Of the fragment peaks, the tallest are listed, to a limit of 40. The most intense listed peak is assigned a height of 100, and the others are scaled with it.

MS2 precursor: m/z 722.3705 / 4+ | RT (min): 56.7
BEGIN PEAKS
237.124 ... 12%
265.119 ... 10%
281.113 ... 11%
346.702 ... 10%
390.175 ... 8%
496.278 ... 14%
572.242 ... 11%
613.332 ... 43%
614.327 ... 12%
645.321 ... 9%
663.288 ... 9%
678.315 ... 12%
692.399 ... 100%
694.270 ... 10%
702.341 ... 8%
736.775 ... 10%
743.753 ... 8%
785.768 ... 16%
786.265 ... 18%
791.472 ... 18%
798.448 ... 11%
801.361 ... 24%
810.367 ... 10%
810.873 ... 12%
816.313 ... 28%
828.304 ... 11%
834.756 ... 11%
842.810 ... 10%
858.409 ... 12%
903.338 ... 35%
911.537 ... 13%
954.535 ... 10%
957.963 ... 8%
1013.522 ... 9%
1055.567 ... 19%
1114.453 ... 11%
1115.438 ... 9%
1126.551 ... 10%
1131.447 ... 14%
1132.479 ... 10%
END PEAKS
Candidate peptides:
- [Carbamidomethyl]-RNEDEDSPNKLYTLVTYVPVTTFK - 30%
Peak labels: y4 496.278, y6 +PV 692.399, y6++ 346.702, y7 +V 791.472, y8 +Y 954.535, y9 +T 1055.567, b4 572.242, b6 +ED 816.313, b7 +S 903.338, b9 +PN 1114.453, b11++ +KL 678.315, b13++ +YT 810.367, b13-H2O++ 801.361, b14-NH3++ 858.409, b16-H2O++ 957.963, internal-YT-CO 237.124, internal-YT 265.119, b13++ iso1 810.873

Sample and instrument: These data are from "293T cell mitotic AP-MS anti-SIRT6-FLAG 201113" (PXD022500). The sample was obtained from Homo sapiens. Sample conditions: strain: HEK293T; material: cells; treatment: paclitaxel (mitotic arrest); time: mitosis; medium: DMEM with 10% fetal bovine serum; extract: anti-FLAG immunoprecipitation, in-gel digest. Proteolysis: trypsin. Tandem mass spectra were obtained on Q Exactive HF by means of HCD fragmentation.